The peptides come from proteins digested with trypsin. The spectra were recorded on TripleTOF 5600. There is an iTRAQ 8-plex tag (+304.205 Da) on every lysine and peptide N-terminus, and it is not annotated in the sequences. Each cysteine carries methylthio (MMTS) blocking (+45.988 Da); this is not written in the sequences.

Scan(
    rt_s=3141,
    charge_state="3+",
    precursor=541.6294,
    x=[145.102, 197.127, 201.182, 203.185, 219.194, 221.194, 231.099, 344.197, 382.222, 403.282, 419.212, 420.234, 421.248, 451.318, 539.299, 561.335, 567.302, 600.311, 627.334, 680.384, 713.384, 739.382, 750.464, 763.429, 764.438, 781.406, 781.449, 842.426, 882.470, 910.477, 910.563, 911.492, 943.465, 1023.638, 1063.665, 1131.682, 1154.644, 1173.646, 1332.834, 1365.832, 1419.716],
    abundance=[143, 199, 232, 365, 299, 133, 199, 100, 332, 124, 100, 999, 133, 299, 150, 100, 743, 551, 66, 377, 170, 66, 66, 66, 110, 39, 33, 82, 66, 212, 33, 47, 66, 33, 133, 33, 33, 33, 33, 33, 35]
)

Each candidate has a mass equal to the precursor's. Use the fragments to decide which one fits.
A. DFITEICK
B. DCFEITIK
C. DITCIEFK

The answer is A. How many b and y ions match? 8 for A, 2 for B and 2 for C.

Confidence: confident, 99%
Peak assignments:
451.318  y1
600.311  y2
713.384  y3
842.426  y4
943.465  y5
420.234  b1
567.302  b2
680.384  b3
781.449  b4
910.477  b5
763.429  b4-18
539.299  a2